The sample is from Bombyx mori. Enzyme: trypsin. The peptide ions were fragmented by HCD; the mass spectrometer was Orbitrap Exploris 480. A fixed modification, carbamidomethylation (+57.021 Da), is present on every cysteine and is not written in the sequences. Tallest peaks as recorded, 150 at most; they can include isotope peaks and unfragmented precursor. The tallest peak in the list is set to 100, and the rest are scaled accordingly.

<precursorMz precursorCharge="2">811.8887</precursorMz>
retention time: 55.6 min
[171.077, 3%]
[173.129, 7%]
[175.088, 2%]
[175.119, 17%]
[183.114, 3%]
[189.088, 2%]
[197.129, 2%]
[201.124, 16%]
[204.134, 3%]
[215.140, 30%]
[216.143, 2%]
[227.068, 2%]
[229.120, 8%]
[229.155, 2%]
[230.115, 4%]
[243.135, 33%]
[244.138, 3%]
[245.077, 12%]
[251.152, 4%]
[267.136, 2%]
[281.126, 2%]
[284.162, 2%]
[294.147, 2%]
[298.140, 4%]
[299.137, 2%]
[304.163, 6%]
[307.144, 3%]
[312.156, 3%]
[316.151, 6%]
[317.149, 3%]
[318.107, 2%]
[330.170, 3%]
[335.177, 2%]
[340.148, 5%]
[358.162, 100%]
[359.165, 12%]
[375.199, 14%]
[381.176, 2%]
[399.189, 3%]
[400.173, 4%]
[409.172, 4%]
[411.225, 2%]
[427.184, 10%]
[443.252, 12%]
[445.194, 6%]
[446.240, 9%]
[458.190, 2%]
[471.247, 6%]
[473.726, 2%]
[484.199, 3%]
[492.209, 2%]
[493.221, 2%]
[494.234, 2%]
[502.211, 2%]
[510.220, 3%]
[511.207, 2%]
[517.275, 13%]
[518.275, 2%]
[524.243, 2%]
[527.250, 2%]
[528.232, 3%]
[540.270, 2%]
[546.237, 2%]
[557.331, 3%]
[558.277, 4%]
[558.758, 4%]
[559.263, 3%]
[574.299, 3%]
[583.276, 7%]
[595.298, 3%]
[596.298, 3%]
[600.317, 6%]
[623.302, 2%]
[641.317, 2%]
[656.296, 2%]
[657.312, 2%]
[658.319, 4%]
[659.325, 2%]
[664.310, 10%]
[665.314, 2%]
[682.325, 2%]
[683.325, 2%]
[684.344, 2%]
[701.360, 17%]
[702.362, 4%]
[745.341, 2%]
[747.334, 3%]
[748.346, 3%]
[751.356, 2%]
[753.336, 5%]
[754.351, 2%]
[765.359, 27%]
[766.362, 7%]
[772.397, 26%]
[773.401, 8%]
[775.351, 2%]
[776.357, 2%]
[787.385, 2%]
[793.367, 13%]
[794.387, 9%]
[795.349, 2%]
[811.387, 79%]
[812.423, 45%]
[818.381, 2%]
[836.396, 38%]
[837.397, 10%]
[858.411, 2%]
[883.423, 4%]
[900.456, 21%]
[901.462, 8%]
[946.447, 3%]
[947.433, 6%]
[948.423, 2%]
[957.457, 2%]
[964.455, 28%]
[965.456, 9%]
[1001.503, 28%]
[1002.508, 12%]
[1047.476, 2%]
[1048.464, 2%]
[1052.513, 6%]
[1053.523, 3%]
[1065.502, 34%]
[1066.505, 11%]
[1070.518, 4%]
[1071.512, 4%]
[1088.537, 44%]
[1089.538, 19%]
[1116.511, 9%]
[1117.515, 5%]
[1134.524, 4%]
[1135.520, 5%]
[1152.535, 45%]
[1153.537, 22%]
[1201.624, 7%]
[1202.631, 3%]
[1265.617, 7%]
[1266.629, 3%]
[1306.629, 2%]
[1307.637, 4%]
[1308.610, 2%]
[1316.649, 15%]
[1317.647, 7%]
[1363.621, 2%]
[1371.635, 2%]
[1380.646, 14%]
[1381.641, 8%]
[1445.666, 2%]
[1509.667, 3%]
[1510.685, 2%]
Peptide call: IEDLSTQATM(ox)AAAER
Reliability: very high
Next best: none
Modifications: oxidation on M10; Elemental formula: C65H111N19O27S; Calculated mass: 1621.7618 Da; Precursor mass error: +0.7 ppm; Matched intensity: 71%; Bonds covered: 13 of 14; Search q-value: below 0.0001; From protein: Nascent polypeptide associated complex protein alpha subunit (732899, Q1HQ81); Protein positions: 121-135; Taxon: Bombyx mori; Observed mass: 1621.763 Da; Residues the ladder does not order: I1-E2
Matched peaks:
358.162 → b3
1152.535 → y11
1088.537 → y11-CH4SO
836.396 → y8
1065.502 → y10
243.135 → b2
215.140 → a2
1001.503 → y10-CH4SO
964.455 → y9
765.359 → y7
772.397 → y8-CH4SO
1153.537 → y11 isotope
900.456 → y9-CH4SO
1089.538 → y11-CH4SO isotope
175.119 → y1
701.360 → y7-CH4SO
201.124 → internal LS
1316.649 → y13-CH4SO
375.199 → y3
1380.646 → y13
517.275 → y5
245.077 → internal ED
359.165 → b3 isotope
1002.508 → y10-CH4SO isotope
443.252 → a4
1066.505 → y10 isotope
664.310 → y6
837.397 → y8 isotope
965.456 → y9 isotope
446.240 → y4
229.120 → internal DL
1381.641 → y13 isotope
773.401 → y8-CH4SO isotope
901.462 → y9-CH4SO isotope
1201.624 → y12-CH4SO
1317.647 → y13-CH4SO isotope
1265.617 → y12
766.362 → y7 isotope
173.129 → internal LS-CO
471.247 → b4
304.163 → y2
445.194 → internal EDLS
316.151 → internal DLS
947.433 → y9-NH3
340.148 → b3-H2O
1135.520 → y11-H2O isotope
298.140 → internal DLS-H2O
1134.524 → y11-H2O
702.362 → y7-CH4SO isotope
558.277 → b5
230.115 → internal TQ
1266.629 → y12 isotope
1202.631 → y12-CH4SO isotope
317.149 → internal STQ
946.447 → y9-H2O
244.138 → b2 isotope
171.077 → internal ST-H2O
183.114 → internal LS-H2O
330.170 → a3
540.270 → b5-H2O
665.314 → y6 isotope
818.381 → y8-H2O
641.317 → b6-H2O
518.275 → y5 isotope
227.068 → internal ED-H2O
216.143 → a2 isotope
189.088 → internal ST
299.137 → internal STQ-H2O
1363.621 → y13-NH3
787.385 → b7
473.726 → y9-H2O++